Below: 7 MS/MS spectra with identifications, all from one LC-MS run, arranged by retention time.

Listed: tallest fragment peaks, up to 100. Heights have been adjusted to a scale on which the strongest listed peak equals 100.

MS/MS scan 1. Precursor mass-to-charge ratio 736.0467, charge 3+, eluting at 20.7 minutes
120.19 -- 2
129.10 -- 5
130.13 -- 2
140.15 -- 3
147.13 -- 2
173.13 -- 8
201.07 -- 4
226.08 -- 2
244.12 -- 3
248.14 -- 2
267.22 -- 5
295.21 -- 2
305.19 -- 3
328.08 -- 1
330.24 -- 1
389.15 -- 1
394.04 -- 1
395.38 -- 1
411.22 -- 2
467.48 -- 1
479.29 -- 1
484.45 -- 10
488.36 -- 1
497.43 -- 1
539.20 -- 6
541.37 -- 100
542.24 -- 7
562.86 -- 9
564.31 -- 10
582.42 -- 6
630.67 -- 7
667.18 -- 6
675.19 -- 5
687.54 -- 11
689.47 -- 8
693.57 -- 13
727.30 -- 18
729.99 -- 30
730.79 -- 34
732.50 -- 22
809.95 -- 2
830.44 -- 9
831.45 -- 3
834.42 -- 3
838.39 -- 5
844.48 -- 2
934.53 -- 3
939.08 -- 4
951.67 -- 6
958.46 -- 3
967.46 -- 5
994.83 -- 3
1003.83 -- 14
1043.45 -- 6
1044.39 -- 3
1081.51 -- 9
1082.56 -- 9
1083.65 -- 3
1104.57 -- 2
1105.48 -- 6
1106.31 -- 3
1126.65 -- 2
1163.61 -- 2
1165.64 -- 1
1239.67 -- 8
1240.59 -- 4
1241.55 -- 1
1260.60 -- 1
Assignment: SLEEERTPTPVHYKPHGTK
ID confidence: 99%
Calculated mass: 2205.1178 Da
Backbone bonds with an ion: 10 of 18
Protein: Large ribosomal subunit protein bL28m (Mrpl28, Q9D1B9)
Residues: 31-49
Precursor neutral mass: 2205.118 Da
Residues whose order the peaks leave open: S1-L2, R6-T9, P10-V11, P15-H16, G17-T18
Explained peaks:
  129.10 y1-H2O
  173.13 a2
  201.07 b2
  305.19 y3
  484.45 y8^2
  539.20 y5
  582.42 y10^2
  667.18 y6
  687.54 b18^3
  727.30 b6-NH3
  729.99 precursor-H2O^3
  809.95 y14^2
  830.44 y7
  831.45 y7+i
  834.42 b14^2
  939.08 y16^2
  951.67 b16^2
  967.46 y8
  1003.83 y17^2
  1043.45 b9
  1044.39 b9+i
  1163.61 y10
  1239.67 b11
  1240.59 b11+i

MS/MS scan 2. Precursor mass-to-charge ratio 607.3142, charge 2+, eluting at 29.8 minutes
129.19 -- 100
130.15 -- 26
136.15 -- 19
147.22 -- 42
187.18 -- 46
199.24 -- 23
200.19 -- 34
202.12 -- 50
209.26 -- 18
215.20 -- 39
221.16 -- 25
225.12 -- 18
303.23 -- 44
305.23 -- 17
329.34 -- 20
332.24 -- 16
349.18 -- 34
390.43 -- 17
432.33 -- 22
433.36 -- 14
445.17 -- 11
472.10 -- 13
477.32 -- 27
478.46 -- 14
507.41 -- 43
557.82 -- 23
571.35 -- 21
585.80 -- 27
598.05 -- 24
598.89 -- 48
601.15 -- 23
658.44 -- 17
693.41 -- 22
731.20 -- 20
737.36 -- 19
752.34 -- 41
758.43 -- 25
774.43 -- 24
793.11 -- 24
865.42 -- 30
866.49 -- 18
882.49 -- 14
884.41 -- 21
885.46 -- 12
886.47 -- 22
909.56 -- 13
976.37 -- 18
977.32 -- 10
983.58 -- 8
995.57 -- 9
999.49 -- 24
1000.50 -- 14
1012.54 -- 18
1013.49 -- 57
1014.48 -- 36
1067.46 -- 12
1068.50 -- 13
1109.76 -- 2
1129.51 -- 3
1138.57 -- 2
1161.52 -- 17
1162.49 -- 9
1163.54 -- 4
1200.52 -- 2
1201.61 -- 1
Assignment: SNFLFKGDGTK
ID confidence: 99%
Calculated mass: 1212.6139 Da
Backbone bonds with an ion: 7 of 10
Protein: E3 ubiquitin-protein ligase MYCBP2 (Mycbp2, Q7TPH6)
Residues: 3076-3086
Precursor neutral mass: 1212.614 Da
Residues whose order the peaks leave open: S1-N2, G7-D8, G9-T10
Explained peaks:
  129.19 y1-H2O
  147.22 y1
  202.12 b2
  303.23 y6^2
  305.23 y3
  332.24 b3-NH3
  349.18 b3
  445.17 b4-NH3
  477.32 y5
  737.36 b6
  752.34 y7
  865.42 y8
  866.49 y8+i
  909.56 b8
  995.57 y9-NH3
  1012.54 y9
  1067.46 b10

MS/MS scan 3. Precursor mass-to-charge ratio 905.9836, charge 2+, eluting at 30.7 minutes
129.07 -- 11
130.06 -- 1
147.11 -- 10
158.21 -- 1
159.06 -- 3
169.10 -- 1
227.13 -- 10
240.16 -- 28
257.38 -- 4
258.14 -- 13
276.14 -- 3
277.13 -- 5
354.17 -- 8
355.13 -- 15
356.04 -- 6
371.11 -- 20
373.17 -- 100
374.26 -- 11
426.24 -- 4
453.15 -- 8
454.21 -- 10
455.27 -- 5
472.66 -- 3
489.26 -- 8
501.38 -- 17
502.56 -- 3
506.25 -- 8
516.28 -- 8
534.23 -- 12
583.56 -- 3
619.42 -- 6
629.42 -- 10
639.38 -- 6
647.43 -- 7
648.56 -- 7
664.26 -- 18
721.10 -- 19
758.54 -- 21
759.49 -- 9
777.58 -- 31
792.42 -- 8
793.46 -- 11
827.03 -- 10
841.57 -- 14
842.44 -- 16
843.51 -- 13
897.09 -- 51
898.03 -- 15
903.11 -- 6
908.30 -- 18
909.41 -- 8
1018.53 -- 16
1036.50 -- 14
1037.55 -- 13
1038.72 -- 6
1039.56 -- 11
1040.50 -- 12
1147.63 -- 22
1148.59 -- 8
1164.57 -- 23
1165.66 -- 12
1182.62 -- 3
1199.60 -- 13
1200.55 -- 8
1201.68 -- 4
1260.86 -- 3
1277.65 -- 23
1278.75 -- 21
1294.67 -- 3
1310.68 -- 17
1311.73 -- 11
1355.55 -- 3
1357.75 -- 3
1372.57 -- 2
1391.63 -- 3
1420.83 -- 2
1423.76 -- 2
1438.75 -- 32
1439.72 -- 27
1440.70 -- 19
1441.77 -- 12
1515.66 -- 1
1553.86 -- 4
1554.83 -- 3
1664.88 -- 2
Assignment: GTVLYLQKDEYKPEK
ID confidence: 99%
Calculated mass: 1809.9513 Da
Backbone bonds with an ion: 13 of 14
Protein: PH and SEC7 domain-containing protein 3 (Psd3, Q2PFD7)
Residues: 810-824
Precursor neutral mass: 1809.953 Da
Residues whose order the peaks leave open: G1-T2
Explained peaks:
  129.07 y1-H2O
  147.11 y1
  159.06 b2
  240.16 b3-H2O
  258.14 b3
  276.14 y2
  354.17 b4-NH3
  355.13 y3-H2O
  371.11 b4
  373.17 y3
  374.26 y3+i
  501.38 y4
  502.56 y4+i
  506.25 a5
  516.28 b5-H2O
  534.23 b5
  619.42 a6
  629.42 b6-H2O
  639.38 y10^2
  647.43 b6
  664.26 y5
  721.10 y11^2
  777.58 y12^2
  793.46 y6
  827.03 y13^2
  897.09 precursor-H2O^2
  908.30 y7
  909.41 y7+i
  1018.53 b9
  1036.50 y8
  1147.63 b10
  1148.59 b10+i
  1164.57 y9
  1165.66 y9+i
  1277.65 y10
  1278.75 y10+i
  1310.68 b11
  1311.73 b11+i
  1420.83 b12-H2O
  1423.76 y11-NH3
  1438.75 b12
  1439.72 b12+i
  1440.70 y11
  1441.77 y11+i
  1553.86 y12
  1554.83 y12+i
  1664.88 b14

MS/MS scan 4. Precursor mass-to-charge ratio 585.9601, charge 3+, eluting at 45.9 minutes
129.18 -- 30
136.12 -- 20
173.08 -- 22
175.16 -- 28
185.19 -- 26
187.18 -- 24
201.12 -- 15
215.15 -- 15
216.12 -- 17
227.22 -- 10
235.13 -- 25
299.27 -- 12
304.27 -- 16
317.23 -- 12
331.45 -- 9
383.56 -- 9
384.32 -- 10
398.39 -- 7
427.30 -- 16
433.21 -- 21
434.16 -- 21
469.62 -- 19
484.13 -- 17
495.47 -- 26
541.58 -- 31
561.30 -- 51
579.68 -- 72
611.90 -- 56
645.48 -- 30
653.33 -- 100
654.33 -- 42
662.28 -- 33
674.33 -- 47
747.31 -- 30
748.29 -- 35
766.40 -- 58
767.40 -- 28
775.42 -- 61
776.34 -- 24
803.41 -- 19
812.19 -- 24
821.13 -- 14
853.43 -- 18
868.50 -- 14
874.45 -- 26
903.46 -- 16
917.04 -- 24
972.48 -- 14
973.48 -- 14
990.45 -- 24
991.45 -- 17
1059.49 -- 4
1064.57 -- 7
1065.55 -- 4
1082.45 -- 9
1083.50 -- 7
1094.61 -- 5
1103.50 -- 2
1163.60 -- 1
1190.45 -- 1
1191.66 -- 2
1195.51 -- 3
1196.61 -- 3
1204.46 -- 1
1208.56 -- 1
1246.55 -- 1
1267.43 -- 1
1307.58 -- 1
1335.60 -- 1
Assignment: REYGFISQTLQEER
ID confidence: 99%
Calculated mass: 1754.8588 Da
Backbone bonds with an ion: 9 of 13
Protein: Transmembrane and coiled-coil domain protein 3 (Tmcc3, Q8R310)
Residues: 317-330
Precursor neutral mass: 1754.858 Da
Residues whose order the peaks leave open: R1-F5
Explained peaks:
  129.18 a1
  136.12 immonium Y
  175.16 y1
  304.27 y2
  427.30 b7^2
  433.21 y3
  541.58 b9^2
  561.30 y4
  645.48 y11-H2O^2
  653.33 b5
  662.28 b11^2
  674.33 y5
  766.40 b6
  767.40 b6+i
  775.42 y6
  776.34 y6+i
  853.43 b7
  903.46 y7
  972.48 y8-H2O
  990.45 y8
  991.45 y8+i
  1064.57 b9-H2O
  1082.45 b9
  1083.50 b9+i
  1103.50 y9
  1195.51 b10

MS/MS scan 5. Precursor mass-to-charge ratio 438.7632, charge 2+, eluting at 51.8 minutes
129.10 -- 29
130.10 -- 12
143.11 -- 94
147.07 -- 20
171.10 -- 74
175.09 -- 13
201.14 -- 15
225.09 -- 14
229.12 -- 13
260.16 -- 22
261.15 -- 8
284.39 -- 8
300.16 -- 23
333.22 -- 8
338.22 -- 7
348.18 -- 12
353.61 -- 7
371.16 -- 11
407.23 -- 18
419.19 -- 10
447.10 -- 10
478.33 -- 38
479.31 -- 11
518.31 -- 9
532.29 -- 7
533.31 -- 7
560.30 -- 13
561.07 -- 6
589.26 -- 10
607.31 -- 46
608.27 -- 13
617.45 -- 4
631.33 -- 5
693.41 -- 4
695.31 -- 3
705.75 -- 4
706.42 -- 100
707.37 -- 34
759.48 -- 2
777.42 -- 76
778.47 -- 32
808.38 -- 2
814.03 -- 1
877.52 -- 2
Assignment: VAVEAFLK
ID confidence: 99%
Calculated mass: 875.5117 Da
Backbone bonds with an ion: 7 of 7
Protein: Phosphatidylinositol polyphosphate 5-phosphatase type IV (Inpp5e, Q9JII1)
Residues: 490-497
Precursor neutral mass: 875.512 Da
Residues whose order the peaks leave open: none
Explained peaks:
  129.10 y1-H2O
  143.11 a2
  147.07 y1
  171.10 b2
  260.16 y2
  353.61 y6^2
  371.16 a4
  407.23 y3
  478.33 y4
  479.31 y4+i
  589.26 y5-H2O or a6
  607.31 y5
  608.27 y5+i
  617.45 b6
  706.42 y6
  707.37 y6+i
  759.48 y7-H2O
  777.42 y7
  778.47 y7+i

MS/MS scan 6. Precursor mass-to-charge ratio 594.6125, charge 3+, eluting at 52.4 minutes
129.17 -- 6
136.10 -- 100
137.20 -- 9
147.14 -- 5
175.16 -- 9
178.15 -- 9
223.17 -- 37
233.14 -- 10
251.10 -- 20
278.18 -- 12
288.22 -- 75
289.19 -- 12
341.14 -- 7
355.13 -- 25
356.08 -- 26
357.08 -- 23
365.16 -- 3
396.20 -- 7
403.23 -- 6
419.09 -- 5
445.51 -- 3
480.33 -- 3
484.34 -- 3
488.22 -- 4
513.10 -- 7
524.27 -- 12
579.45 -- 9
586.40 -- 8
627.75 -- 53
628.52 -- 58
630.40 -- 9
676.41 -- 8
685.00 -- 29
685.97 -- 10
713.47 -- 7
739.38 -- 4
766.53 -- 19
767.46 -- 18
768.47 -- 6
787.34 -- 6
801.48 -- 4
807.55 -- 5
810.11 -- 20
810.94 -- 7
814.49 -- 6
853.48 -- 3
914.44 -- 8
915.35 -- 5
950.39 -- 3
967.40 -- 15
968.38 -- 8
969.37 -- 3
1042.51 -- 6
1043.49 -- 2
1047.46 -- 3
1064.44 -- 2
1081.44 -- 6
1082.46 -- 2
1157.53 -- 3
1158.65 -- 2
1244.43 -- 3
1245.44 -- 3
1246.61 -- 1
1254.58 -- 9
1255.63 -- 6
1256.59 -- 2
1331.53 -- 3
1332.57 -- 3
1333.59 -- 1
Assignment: YSYNPDQFHNIDIR
ID confidence: 99%
Calculated mass: 1780.8169 Da
Backbone bonds with an ion: 12 of 13
Protein: E3 ubiquitin-protein ligase HECW1 (Hecw1, Q8K4P8)
Residues: 41-54
Precursor neutral mass: 1780.816 Da
Residues whose order the peaks leave open: N10-I11
Explained peaks:
  136.10 immonium Y
  175.16 y1
  223.17 a2
  233.14 b2-H2O
  251.10 b2
  288.22 y2
  396.20 b3-H2O
  403.23 y3
  579.45 y9^2
  627.75 y10^2
  630.40 y5
  685.00 y11^2
  766.53 y12^2
  767.46 y6
  768.47 y6+i
  810.11 y13^2
  914.44 y7
  915.35 y7+i
  1042.51 y8
  1043.49 y8+i
  1157.53 y9
  1158.65 y9+i
  1254.58 y10
  1255.63 y10+i

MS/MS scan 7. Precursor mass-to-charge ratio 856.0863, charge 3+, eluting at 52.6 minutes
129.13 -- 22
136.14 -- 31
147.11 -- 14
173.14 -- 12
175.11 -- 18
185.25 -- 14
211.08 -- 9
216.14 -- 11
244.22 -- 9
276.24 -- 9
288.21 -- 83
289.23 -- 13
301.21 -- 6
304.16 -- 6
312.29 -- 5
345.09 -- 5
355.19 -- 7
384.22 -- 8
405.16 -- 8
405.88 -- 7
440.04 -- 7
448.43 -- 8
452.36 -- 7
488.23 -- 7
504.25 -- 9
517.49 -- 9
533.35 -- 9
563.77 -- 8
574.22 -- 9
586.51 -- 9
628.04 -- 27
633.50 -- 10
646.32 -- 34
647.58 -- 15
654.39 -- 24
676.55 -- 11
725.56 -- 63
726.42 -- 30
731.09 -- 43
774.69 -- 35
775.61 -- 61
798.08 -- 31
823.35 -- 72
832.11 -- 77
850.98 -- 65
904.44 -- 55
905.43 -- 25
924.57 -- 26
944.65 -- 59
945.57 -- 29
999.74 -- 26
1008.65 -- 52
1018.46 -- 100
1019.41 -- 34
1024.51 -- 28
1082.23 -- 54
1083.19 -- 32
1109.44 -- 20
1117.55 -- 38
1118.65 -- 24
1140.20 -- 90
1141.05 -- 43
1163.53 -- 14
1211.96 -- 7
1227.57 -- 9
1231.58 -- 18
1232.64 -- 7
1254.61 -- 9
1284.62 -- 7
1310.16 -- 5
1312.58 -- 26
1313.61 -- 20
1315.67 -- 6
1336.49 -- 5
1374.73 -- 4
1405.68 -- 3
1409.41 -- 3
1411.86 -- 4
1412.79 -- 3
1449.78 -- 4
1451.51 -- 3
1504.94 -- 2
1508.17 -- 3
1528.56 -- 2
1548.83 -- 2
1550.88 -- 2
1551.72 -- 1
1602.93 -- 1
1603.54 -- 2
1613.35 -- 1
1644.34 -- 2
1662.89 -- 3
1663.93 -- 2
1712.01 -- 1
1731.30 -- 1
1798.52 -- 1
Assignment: FRASTIMPSSSFHVNPTSSEDLR
ID confidence: 99%
Calculated mass: 2565.2282 Da
Backbone bonds with an ion: 7 of 22
Protein: Rab11 family-interacting protein 2 (Rab11fip2, G3XA57)
Residues: 412-434
Precursor neutral mass: 2565.237 Da
Residues whose order the peaks leave open: F1-R2, A3-F12, N15-E20
Explained peaks:
  175.11 y1
  276.24 a2
  288.21 y2
  304.16 b2
  574.22 b11-H2O^2
  628.04 y11^2
  725.56 b13^2
  774.69 b14^2
  798.08 b22^3
  832.11 y15^2 or b15^2
  904.44 y8 or b8
  1018.46 y9
  1019.41 y9+i
  1082.23 b20^2
  1117.55 y10
  1118.65 y10+i
  1140.20 b21^2
  1254.61 y11
  1312.58 b12
  1313.61 b12+i
  1449.78 b13
  1548.83 b14

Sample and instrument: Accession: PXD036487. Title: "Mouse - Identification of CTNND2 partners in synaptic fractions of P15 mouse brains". Material from Mus musculus was analysed. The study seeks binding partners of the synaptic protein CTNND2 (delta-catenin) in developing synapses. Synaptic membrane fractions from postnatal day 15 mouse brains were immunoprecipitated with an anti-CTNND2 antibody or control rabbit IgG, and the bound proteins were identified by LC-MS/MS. Brain subcellular fractionation gave CHAPS-solubilised synaptic membranes; co-IP used anti-CTNND2 or IgG cross-linked to protein G magnetic beads; on-bead trypsin/LysC digestion; C18 StageTip desalting; LC-MS/MS on an Orbitrap Fusion. Experimental condition: strain: Swiss; material: brain synaptic membrane fraction; time: postnatal day 15. Enzyme: trypsin. Spectra were acquired by HCD fragmentation; the instrument was Orbitrap Fusion. Fragment m/z values are accurate only to about 0.5.